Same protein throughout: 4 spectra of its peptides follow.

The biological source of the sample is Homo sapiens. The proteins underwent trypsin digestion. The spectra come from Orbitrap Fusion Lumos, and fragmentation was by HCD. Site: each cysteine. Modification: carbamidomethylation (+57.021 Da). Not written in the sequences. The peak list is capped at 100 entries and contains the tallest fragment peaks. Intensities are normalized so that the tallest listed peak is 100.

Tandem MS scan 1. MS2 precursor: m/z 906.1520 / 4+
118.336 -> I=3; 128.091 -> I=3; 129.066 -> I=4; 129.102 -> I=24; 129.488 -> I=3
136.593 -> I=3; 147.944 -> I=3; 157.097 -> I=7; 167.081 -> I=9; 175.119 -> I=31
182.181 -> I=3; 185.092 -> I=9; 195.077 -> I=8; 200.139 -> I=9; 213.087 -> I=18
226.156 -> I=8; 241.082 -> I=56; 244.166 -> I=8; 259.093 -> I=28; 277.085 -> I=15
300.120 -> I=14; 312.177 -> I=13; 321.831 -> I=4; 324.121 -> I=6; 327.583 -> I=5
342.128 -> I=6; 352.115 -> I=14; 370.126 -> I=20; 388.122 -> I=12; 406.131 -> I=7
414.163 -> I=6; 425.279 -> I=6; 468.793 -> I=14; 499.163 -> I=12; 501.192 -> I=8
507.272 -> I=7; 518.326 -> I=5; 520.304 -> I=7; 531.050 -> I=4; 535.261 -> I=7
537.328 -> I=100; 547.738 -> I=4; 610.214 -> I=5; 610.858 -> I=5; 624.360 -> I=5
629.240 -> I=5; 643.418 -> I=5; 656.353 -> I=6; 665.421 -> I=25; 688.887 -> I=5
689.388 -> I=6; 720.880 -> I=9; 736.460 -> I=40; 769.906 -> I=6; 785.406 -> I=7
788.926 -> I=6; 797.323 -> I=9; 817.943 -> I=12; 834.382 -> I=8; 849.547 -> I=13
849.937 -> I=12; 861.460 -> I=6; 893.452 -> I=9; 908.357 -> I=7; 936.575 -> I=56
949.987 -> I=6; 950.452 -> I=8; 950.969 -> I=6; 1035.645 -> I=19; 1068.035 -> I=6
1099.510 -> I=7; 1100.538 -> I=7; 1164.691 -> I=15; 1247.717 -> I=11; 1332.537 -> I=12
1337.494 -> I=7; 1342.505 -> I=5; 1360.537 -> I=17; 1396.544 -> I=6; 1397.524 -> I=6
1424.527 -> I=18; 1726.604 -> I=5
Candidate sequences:
1. [Gln->pyro-Glu]-QEEEEM[Oxidation]DFRSGSPSDNSGAEEM[Oxidation]EVSLAKPKHR (0.99)
Fragment assignments:
129.066: GA internal
157.097: SP-CO internal
167.081: SP-H2O internal
175.119: y1
185.092: SP internal
200.139: AK internal
213.087: a2
226.156: KP internal
241.082: b2
259.093: EE internal
277.085: EM[Oxidation] internal
300.120: PSD internal
312.177: y2
342.128: a3
352.115: b3-H2O
370.126: b3
406.131: EEM[Oxidation] internal
414.163: PSDN internal
425.279: y7 2+
468.793: y8 2+
499.163: b4
501.192: PSDNS internal
518.326: y9 2+
520.304: y4-NH3
537.328: y4
656.353: y11 2+
665.421: y5
688.887: y12-CH4SO 2+
689.388: y12-CH4SO 2+ 13C
720.880: y12 2+
736.460: y6
785.406: y13 2+
849.547: y7
936.575: y8
949.987: y17 2+
1035.645: y9
1164.691: y10
1247.717: y11-CH4SO
1337.494: b11
1360.537: b12-CH4SO
1424.527: b12

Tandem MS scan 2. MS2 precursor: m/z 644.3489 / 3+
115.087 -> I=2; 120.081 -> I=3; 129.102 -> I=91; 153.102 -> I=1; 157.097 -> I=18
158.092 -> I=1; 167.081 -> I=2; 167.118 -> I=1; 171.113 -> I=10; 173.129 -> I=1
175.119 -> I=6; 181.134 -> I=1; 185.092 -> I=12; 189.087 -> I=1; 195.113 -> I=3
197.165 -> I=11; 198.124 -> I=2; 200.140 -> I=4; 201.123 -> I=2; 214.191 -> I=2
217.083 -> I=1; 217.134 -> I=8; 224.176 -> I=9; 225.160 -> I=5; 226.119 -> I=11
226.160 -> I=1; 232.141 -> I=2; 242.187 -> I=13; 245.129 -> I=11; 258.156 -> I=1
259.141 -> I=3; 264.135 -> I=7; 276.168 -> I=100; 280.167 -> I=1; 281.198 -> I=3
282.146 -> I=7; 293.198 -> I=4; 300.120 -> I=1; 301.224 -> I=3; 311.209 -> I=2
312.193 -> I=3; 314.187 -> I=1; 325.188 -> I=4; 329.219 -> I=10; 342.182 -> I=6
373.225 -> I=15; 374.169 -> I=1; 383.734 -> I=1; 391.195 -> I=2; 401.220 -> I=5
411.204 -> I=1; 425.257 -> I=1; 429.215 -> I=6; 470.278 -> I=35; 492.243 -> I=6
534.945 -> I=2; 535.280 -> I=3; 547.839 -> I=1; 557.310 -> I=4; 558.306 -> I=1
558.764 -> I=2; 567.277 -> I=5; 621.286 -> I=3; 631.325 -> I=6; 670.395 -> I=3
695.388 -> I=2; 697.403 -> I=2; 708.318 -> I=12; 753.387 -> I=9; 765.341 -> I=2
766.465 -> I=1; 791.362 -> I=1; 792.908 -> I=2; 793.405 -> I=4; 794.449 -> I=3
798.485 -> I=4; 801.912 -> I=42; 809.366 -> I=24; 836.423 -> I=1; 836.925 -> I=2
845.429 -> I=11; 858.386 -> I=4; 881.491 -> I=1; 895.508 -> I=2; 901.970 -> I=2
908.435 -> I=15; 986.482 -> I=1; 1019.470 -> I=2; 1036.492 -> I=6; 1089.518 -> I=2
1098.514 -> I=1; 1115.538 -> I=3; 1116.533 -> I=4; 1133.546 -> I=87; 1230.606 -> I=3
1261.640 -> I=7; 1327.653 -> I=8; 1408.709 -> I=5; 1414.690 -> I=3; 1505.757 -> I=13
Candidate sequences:
1. KLSPPFKPQVTSETDTR (0.99)
Fragment assignments:
120.081: Imm-F
157.097: SP-CO internal
158.092: y1-NH3
167.081: SP-H2O internal
167.118: PP-CO internal
173.129: LS-CO internal
175.119: y1
185.092: SP internal
189.087: TS internal
195.113: PP internal
198.124: PQ-CO internal
201.123: LS internal
214.191: a2
217.083: SE internal
217.134: PF-CO internal
224.176: b2-H2O
225.160: b2-NH3
226.119: PQ internal
242.187: b2
245.129: PF internal
258.156: y2-H2O
259.141: y2-NH3
264.135: SPP-H2O internal
276.168: y2
282.146: SPP internal
301.224: a3
311.209: b3-H2O
312.193: b3-NH3
325.188: PQV internal
329.219: b3
342.182: PPF internal
373.225: PFK internal
374.169: y3-NH3
391.195: y3
429.215: SPPF internal
470.278: PPFK internal
492.243: y4
534.945: y14 3+
535.280: y14 3+ 13C
558.764: y10-NH3 2+
567.277: y10 2+
621.286: y5
631.325: y11 2+
670.395: b6
695.388: PPFKPQ internal
697.403: PFKPQV internal
708.318: y6
753.387: y13 2+
791.362: y7-H2O
792.908: y14-H2O 2+
793.405: y14-NH3 2+
798.485: b7
801.912: y14 2+
809.366: y7
836.423: y15-H2O 2+
836.925: y15-H2O 2+ 13C
845.429: y15 2+
901.970: y16 2+
908.435: y8
1019.470: y9-NH3
1036.492: y9
1115.538: y10-H2O
1116.533: y10-H2O 13C
1133.546: y10
1261.640: y11
1408.709: y12
1505.757: y13

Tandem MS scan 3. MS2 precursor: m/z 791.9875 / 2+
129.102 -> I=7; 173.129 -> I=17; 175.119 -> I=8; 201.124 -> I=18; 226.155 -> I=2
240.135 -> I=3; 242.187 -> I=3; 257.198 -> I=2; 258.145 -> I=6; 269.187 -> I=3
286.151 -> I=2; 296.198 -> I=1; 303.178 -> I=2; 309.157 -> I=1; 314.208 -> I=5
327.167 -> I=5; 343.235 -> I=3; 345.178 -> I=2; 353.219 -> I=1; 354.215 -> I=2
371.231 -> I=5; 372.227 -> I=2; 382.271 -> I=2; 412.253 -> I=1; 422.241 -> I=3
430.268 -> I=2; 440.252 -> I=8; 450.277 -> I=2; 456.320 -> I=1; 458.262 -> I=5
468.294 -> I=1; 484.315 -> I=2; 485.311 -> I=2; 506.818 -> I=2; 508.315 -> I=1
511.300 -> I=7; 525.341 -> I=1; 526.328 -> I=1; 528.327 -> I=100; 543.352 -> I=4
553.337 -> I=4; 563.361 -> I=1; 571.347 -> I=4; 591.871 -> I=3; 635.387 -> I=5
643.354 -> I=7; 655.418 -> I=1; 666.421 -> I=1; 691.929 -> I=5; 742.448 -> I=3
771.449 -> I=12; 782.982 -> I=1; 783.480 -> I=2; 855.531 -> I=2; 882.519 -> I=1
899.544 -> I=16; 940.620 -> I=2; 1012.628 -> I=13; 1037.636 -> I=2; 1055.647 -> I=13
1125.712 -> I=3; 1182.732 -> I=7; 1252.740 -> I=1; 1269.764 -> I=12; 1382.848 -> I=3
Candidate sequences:
1. SLLSGLLKKDPKQR (0.99)
Fragment assignments:
173.129: a2
175.119: y1
201.124: b2
226.155: PK internal
240.135: LSG-H2O internal
242.187: LK internal
257.198: KK internal
258.145: LSG internal
286.151: y2-NH3
296.198: b3-H2O
303.178: y2
314.208: b3
354.215: PKQ internal
371.231: LLSG internal
372.227: KKD internal
430.268: a5
440.252: b5-H2O
450.277: y7 2+
458.262: b5
485.311: LKKD internal
506.818: y8 2+
511.300: y4-NH3
528.327: y4
543.352: a6
553.337: b6-H2O
563.361: y9 2+
571.347: b6
591.871: y10 2+
635.387: y11 2+
643.354: y5
666.421: b7-H2O
691.929: y12 2+
771.449: y6
782.982: precursor-H2O 2+
783.480: precursor-NH3 2+
882.519: y7-NH3
899.544: y7
940.620: b9
1012.628: y8
1037.636: b10-H2O
1055.647: b10
1125.712: y9
1182.732: y10
1252.740: y11-NH3
1269.764: y11
1382.848: y12

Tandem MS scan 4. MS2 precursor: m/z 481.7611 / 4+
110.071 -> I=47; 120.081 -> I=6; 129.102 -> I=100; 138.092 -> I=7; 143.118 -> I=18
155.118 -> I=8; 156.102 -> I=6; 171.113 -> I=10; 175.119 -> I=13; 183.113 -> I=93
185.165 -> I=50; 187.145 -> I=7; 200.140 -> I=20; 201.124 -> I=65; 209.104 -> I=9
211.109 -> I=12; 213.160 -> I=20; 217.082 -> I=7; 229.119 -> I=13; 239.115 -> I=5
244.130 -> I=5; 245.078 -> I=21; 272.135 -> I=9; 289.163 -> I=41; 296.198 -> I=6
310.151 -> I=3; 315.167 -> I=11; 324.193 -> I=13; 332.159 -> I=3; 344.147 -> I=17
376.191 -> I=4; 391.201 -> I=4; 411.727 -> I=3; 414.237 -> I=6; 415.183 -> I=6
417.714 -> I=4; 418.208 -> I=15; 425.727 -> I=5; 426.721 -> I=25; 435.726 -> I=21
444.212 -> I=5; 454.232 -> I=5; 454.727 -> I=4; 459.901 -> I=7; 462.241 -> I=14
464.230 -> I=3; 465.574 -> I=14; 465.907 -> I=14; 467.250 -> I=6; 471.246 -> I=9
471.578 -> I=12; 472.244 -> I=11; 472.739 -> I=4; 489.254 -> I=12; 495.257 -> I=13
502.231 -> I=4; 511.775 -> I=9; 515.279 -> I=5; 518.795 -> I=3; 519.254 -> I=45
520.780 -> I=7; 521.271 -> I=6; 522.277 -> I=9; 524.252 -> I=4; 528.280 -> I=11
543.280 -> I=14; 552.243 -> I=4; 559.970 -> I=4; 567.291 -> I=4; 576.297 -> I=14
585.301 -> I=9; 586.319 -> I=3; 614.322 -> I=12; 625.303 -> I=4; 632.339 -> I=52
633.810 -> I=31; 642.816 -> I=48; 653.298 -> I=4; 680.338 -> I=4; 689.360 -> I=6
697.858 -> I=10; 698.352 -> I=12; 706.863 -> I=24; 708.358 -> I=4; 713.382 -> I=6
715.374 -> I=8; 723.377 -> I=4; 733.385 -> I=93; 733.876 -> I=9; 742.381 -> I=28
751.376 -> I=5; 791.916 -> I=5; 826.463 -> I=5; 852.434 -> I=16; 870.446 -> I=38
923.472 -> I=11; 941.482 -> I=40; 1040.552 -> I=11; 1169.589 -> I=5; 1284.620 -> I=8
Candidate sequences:
1. EVIVAKDEVAHTLTENR (0.99)
Fragment assignments:
110.071: Imm-H
143.118: VA-CO internal
171.113: VA internal
175.119: y1
185.165: VI-CO internal
200.140: AK internal
201.124: a2
209.104: AH internal
211.109: b2-H2O
213.160: VI internal
217.082: DE-CO internal
229.119: b2
239.115: HT internal
244.130: KD internal
245.078: DE internal
272.135: y2-NH3
289.163: y2
310.151: AHT internal
315.167: AKD internal
324.193: b3-H2O
344.147: DEV internal
414.237: VAKD internal
415.183: DEVA internal
418.208: y3
426.721: y7-H2O 2+
435.726: y7 2+
444.212: AKDE internal
462.241: y8-H2O 2+
471.246: y8 2+
471.578: y12 3+
472.244: KDEV internal
495.257: y13 3+
502.231: y4-NH3
511.775: y9-H2O 2+
518.795: b10-H2O 2+
519.254: y4
520.780: y9 2+
528.280: y14 3+
576.297: y10-H2O 2+
585.301: y10 2+
614.322: y5-H2O
632.339: y5
633.810: y11-H2O 2+
642.816: y11 2+
697.858: y12-H2O 2+
698.352: y12-NH3 2+
706.863: y12 2+
715.374: y6-H2O
733.385: y6
742.381: y13 2+
791.916: y14 2+
852.434: y7-H2O
870.446: y7
923.472: y8-H2O
941.482: y8
1040.552: y9
1169.589: y10
1284.620: y11

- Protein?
  RAC-alpha serine/threonine-protein kinase (AKT1, P31749).

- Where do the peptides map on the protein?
  QEEEEMDFRSGSPSDNSGAEEMEVSLAKPKHR (113-144), EVIVAKDEVAHTLTENR (184-200), SLLSGLLKKDPKQR (378-391), KLSPPFKPQVTSETDTR (420-436).

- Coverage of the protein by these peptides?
  Covered residues: 80/480 (17%).